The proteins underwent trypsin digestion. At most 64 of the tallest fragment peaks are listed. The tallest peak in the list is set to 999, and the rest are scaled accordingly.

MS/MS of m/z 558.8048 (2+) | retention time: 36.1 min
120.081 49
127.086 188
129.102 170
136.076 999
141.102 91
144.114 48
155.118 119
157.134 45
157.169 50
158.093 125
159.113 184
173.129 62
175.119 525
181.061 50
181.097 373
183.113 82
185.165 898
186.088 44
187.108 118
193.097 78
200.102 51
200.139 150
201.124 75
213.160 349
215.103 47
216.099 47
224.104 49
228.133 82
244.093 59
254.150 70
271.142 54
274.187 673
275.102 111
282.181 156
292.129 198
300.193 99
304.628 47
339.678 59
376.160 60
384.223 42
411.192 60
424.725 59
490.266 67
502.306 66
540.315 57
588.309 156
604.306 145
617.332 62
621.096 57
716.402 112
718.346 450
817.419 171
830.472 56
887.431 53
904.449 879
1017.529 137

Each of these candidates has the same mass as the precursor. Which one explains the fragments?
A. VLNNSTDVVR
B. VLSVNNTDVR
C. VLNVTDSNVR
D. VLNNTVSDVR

B, VLSVNNTDVR.

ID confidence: very strong, 99%
Peak assignments:
- 158.093: y1-NH3
- 159.113: internal SV-CO
- 173.129: internal LS-CO
- 175.119: y1
- 183.113: internal LS-H2O
- 185.165: a2
- 187.108: internal SV
- 201.124: internal LS
- 213.160: b2
- 215.103: internal DV
- 216.099: internal NT
- 274.187: y2
- 282.181: b3-H2O
- 300.193: b3
- 490.266: y4
- 604.306: y5
- 718.346: y6
- 817.419: y7
- 887.431: y8-NH3
- 904.449: y8
- 1017.529: y9